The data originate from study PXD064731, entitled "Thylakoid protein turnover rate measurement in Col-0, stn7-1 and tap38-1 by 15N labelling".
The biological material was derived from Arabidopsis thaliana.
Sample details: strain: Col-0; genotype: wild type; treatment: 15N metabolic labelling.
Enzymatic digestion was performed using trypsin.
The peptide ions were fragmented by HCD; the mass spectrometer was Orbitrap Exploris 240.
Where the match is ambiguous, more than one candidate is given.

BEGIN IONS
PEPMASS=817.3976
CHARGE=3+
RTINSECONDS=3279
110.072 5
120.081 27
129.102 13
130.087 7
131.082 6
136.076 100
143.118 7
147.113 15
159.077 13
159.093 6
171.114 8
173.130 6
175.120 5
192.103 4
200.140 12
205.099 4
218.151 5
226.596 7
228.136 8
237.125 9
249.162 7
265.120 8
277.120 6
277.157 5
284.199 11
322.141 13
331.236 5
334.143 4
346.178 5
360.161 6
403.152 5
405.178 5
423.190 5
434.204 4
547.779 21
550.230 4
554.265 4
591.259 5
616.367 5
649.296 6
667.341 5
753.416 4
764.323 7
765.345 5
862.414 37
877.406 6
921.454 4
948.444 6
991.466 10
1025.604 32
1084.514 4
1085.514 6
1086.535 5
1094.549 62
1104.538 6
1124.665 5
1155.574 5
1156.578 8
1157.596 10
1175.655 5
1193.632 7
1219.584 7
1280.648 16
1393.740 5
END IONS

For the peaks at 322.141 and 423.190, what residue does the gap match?
Observed 101.049, residue mass 101.048, matched to threonine (T).

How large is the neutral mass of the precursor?
Taking the proton mass 1.00728 off the m/z and then multiplying by 3 gives 2449.171 Da.

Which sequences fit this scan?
{"TGYTGEDGFEISVPDEHAVDLAK": "probable, 90%"}

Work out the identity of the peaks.
y1+ 147.113, y2+ 218.151, y3+ 331.236, y6+ 616.367, y10+ 1094.549, y10++ 547.779, y11+ 1193.632, y12+ 1280.648, y13+ 1393.740, y17++ 921.454, b2+ 159.077, b3+ 322.141, b4+ 423.190, y1-H2O+ 129.102, y1-NH3+ 130.087, y2-H2O+ 200.140, b4-H2O+ 405.178, a2+ 131.082, internal AV-CO 143.118, internal AV 171.114, internal GF 205.099, internal YT-CO 237.125, internal YT 265.120, internal FE 277.120, internal GFE 334.143, internal PDEHA 550.230, internal PDEHAV 649.296, H immonium 110.072, F immonium 120.081, Y immonium 136.076

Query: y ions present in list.
y1, y2, y3, y6, y10, y11, y12, y13 and y17.

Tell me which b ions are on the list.
b2, b3 and b4.

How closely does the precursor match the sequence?
The m/z calculates to 817.3834, so the error is +17.3 ppm.

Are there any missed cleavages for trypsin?
No missed cleavages.